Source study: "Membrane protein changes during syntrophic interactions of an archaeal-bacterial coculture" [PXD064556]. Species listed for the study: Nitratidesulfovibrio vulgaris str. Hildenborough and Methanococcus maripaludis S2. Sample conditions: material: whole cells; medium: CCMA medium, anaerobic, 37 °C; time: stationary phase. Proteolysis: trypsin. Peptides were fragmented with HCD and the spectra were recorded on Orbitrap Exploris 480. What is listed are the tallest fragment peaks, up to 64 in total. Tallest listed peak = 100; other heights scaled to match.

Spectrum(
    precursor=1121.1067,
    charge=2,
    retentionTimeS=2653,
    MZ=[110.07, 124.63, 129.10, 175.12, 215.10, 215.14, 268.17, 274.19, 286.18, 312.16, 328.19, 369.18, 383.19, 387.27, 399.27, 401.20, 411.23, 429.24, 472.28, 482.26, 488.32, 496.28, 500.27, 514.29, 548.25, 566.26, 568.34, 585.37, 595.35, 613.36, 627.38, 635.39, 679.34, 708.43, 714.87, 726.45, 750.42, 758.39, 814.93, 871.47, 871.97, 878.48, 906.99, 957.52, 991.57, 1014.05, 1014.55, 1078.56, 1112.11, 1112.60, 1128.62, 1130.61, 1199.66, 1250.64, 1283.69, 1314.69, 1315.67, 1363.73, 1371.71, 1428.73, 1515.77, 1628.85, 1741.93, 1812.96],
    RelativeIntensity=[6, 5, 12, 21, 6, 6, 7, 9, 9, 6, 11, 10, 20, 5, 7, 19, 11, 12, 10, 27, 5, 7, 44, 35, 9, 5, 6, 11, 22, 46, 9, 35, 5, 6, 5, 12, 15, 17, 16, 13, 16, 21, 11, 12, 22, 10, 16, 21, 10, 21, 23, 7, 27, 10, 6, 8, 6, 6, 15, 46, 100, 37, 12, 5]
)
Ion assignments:
m/z 110.07: immonium H
m/z 175.12: y1+
m/z 215.10: b2+
m/z 215.14: internal-LT
m/z 268.17: internal-LTA-H2O
m/z 274.19: y2+
m/z 286.18: internal-LTA
m/z 328.19: b3+
m/z 387.27: y3+
m/z 401.20: internal-DLTA
m/z 411.23: b4-H2O+
m/z 429.24: b4+
m/z 472.28: a5+
m/z 482.26: b5-H2O+
m/z 488.32: y4+
m/z 500.27: b5+
m/z 585.37: a6+
m/z 595.35: b6-H2O+
m/z 613.36: b6+
m/z 635.39: y5+
m/z 708.43: b7-H2O+
m/z 714.87: y13++
m/z 726.45: b7+
m/z 750.42: y6+
m/z 758.39: y14++
m/z 814.93: y15++
m/z 871.47: y16++
m/z 871.97: y16++ isotope
m/z 878.48: y7+
m/z 906.99: y17++
m/z 957.52: y18++
m/z 991.57: y8+
m/z 1014.05: y19++
m/z 1014.55: y19++ isotope
m/z 1112.11: prec-H2O++
m/z 1112.60: prec-NH3++
m/z 1128.62: y9+
m/z 1199.66: y10+
m/z 1250.64: b13+
m/z 1314.69: y11+
m/z 1363.73: b14+
m/z 1371.71: y12+
m/z 1428.73: y13+
m/z 1515.77: y14+
m/z 1628.85: y15+
m/z 1741.93: y16+
m/z 1812.96: y17+
Leading candidate: VDLTALISGGDAHLQDFTIVR
Assignment confidence: high
Mods: none
Calculated monoisotopic mass: 2240.1801 Da
Precursor mass error: +8.4 ppm
Intensity explained: 83%
Backbone bonds with an ion: 19 of 20
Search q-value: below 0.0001
Organism: Nitratidesulfovibrio vulgaris